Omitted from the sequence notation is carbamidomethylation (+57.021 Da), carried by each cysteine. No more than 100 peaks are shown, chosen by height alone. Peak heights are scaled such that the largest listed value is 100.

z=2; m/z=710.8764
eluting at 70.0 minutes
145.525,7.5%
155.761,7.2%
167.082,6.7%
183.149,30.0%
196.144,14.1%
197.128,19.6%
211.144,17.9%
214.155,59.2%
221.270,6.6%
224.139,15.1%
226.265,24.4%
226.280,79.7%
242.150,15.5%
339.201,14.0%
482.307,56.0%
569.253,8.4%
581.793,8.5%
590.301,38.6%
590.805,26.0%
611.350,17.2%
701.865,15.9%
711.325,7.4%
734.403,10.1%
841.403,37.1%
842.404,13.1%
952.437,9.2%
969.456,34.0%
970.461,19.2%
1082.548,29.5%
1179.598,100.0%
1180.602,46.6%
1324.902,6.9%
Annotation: 482.307 y4, 611.350 y5, 841.403 y7, 969.456 y8, 1082.548 y9, 1179.598 y10, 590.301 y10 2+, 242.150 b2, 339.201 b3, 952.437 y8-NH3, 581.793 y10-NH3 2+, 224.139 b2-H2O, 214.155 a2, 701.865 p-H2O 2+, 183.149 int. LP-CO, 211.144 int. LP, 569.253 int. PLQDD, 590.805 y10 2+ isotope, 842.404 y7 isotope, 970.461 y8 isotope, 1180.602 y10 isotope
Sequence: QLPLQDDEPPLR
Confidence: 99%
Modifications: none; Chemical formula: C62H101N17O21; Calculated mass: 1419.7358 Da; Share of listed intensity explained: 76%; Protein's organism: Chlamydomonas reinhardtii; Stretches of unproven order: Q1-L2, P9-R12

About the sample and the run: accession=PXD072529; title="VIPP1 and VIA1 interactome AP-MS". Species listed for the study: Synechocystis sp. PCC 6803 and Chlamydomonas reinhardtii. Sample details: extract: co-immunoprecipitation eluate, in-gel trypsin digest. Proteins were cut into peptides with trypsin. Note that fragmentation was by HCD.